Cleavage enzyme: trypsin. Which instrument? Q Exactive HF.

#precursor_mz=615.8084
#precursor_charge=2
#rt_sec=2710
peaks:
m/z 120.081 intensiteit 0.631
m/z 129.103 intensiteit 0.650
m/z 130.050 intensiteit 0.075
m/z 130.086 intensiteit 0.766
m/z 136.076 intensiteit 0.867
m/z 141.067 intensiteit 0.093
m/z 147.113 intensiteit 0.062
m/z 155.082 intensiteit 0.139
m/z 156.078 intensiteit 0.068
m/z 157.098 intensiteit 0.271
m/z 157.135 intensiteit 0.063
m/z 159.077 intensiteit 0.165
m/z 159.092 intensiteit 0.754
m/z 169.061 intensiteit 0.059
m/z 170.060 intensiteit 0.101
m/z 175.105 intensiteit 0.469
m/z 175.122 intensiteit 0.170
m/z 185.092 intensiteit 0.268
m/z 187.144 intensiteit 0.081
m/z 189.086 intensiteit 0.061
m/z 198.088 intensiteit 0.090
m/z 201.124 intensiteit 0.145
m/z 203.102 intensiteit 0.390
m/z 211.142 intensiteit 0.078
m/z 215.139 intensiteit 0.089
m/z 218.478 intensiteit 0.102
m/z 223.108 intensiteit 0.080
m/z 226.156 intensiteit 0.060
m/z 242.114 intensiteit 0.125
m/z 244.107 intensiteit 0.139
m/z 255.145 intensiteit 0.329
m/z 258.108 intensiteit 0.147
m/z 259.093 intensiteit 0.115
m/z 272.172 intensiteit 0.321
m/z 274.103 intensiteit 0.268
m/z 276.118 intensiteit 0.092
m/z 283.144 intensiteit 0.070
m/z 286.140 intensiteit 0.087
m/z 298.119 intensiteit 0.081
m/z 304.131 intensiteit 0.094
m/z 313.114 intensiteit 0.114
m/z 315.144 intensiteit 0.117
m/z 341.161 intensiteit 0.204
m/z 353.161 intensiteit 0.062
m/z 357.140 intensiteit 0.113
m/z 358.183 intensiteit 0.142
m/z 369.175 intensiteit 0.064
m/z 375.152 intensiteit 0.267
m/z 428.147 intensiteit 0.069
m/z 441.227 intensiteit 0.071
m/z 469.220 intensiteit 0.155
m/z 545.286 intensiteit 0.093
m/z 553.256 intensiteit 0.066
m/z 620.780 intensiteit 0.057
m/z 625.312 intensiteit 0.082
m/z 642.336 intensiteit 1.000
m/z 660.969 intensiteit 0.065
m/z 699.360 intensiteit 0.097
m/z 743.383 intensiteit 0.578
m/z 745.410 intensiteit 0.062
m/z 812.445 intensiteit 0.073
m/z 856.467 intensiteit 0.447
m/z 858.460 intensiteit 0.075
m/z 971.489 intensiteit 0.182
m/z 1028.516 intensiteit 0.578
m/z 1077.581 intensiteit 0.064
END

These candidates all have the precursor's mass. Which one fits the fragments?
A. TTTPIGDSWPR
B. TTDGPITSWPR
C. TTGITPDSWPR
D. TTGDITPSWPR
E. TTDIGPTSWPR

Candidate D, TTGDITPSWPR.

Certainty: high
Identified fragments: 642.336 = y(5), 159.092 = imm W, 743.383 = y(6), 1028.516 = y(9), 175.105 = a(2), 856.467 = y(7), 203.102 = b(2), 255.145 = y(2)-NH3, 272.172 = y(2), 274.103 = int TGD, 185.092 = b(2)-H2O, 375.152 = b(4), 971.489 = y(8), 175.122 = y(1), 159.077 = int TG, 242.114 = b(3)-H2O, 357.140 = b(4)-H2O, 545.286 = y(4), 141.067 = int TG-H2O, 215.139 = int IT, 286.140 = int GDI, 625.312 = y(5)-NH3, 187.144 = int IT-CO, 441.227 = y(3)-NH3